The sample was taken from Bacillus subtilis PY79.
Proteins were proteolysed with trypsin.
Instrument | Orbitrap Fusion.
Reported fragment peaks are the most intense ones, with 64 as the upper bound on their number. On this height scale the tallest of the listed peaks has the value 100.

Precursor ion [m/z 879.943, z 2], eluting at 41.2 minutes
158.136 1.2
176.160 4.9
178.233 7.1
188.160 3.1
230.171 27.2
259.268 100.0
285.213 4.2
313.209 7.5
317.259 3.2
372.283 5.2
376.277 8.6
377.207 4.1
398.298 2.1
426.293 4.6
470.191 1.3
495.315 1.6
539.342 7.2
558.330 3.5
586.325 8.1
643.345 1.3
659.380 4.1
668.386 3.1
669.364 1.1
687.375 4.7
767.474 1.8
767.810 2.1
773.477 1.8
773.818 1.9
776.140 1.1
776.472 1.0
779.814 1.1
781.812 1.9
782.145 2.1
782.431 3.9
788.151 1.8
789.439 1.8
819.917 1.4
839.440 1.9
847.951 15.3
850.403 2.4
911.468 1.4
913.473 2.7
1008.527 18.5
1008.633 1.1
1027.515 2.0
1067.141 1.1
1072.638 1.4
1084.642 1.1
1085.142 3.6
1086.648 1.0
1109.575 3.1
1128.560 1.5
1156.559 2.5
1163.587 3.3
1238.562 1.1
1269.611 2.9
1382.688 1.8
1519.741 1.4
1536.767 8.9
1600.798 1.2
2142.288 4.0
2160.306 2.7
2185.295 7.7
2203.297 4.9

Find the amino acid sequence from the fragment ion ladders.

A precursor at m/z 879.943 with charge 2+ means a neutral mass of 1757.871 Da.

y-ion series, C-terminus onward, starting at 19.018 (water plus a proton):
y1 376.277: +357.259 = K(+229.16)
y2 539.342: +163.065 = Y
y3 668.386: +129.044 = E
y4 782.431: +114.045 = N
y5 911.468: +129.037 = E
y6 1008.527: +97.059 = P
y7 1109.575: +101.048 = T
y8 1269.611: +160.036 = C(+57.02)
y9 1382.688: +113.077 = L/I
MH+ exceeds the last y ion by 376.19, corresponding to M(+15.99) with the terminal +229.16

(tmt)-M(ox)IC(cam)TPENEYK(tmt) matches; calculated mass 1757.873 Da. The masses do not tell L from I, so that choice is not read from the ladders.

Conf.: 0.99
Fragment annotation:
- 230.171: tag ion
- 1008.527: y6+
- 847.951: prec-CH4SO++
- 376.277: y1+
- 586.325: b3-CH4SO+
- 539.342: y2+
- 687.375: b4-CH4SO+
- 426.293: b2-CH4SO+
- 377.207: b1+
- 782.431: y4+
- 668.386: y3+
- 1109.575: y7+
- 1269.611: y8+
- 913.473: b6-CH4SO+
- 1156.559: b8-CH4SO+
- 1027.515: b7-CH4SO+
- 1382.688: y9+
- 911.468: y5+